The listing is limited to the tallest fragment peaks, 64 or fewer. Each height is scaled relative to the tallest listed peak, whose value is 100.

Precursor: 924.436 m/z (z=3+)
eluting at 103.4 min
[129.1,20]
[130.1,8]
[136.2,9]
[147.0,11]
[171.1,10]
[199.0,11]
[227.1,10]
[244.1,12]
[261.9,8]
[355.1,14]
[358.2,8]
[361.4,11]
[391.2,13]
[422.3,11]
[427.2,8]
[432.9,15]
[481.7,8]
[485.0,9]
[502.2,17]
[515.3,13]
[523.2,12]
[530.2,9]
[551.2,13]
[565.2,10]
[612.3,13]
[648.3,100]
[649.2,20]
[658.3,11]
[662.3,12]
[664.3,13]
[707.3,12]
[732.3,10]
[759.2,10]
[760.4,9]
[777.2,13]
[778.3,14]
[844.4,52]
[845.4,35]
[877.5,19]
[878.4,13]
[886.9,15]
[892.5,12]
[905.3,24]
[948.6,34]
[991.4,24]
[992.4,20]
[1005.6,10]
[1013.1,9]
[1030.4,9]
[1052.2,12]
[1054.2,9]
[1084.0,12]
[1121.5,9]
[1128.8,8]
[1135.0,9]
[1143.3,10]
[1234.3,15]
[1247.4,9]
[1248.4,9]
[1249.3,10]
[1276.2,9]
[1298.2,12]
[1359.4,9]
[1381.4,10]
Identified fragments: 147.0 -> y1, 422.3 -> y3, 551.2 -> y4, 648.3 -> y5, 844.4 -> y7, 991.4 -> y8, 1381.4 -> y11, 948.6 -> y17++, 565.2 -> b5, 664.3 -> b6, 1013.1 -> b19++, 759.2 -> b7-H2O, 777.2 -> b7 or y13++, 1234.3 -> y10 or y22++, 649.2 -> y5 isotope, 845.4 -> y7 isotope
Rank 1: SSEM[+15.9949]NVLVPTSGGDFNEFPVPEQFK (very strong)
PTMs: oxidation on M4; Chemical formula: C123H183N29O42S; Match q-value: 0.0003; Observed mass: 2770.286 Da

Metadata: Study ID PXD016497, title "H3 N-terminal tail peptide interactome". The sample originates from Xenopus laevis. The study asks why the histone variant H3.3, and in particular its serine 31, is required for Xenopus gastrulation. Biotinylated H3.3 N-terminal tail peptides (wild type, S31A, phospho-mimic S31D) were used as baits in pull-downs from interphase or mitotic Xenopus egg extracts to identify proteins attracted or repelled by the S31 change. Recorded for this sample: material: egg extract; extract: biotinylated H3.3 N-terminal tail peptide pull-down, streptavidin beads. The digesting enzyme was trypsin. Peptides were fragmented with HCD and the spectra were recorded on Orbitrap Fusion. Low-resolution MS/MS; allow 0.5 m/z on fragment masses.